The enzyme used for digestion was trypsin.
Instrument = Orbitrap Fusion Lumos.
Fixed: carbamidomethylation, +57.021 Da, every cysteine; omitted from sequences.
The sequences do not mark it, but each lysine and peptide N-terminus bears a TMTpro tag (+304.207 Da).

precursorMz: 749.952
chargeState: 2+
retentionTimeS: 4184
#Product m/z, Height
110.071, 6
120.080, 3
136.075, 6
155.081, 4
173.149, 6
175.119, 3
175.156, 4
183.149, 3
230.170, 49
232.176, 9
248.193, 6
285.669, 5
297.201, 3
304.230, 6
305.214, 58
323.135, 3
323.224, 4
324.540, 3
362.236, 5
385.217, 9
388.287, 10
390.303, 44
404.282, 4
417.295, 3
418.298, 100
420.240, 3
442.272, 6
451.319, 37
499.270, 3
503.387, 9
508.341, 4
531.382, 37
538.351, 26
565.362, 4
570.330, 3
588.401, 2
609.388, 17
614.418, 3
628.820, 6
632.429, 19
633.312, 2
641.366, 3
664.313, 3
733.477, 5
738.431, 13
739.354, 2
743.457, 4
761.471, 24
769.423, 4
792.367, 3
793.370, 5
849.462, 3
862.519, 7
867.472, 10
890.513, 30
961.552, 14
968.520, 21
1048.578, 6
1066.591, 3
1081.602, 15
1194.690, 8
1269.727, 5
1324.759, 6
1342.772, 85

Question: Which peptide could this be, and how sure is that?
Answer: LITEEASK (99%)

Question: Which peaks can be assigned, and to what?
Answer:
305.21  intact tag
390.30  a1
418.30  b1
451.32  y1
503.39  a2
531.38  b2
538.35  y2
609.39  y3
614.42  b3-H2O
632.43  b3
733.48  a4
738.43  y4
743.46  b4-H2O
761.47  b4
849.46  y5-H2O
862.52  a5
867.47  y5
890.51  b5
961.55  b6
968.52  y6
1048.58  b7
1081.60  y7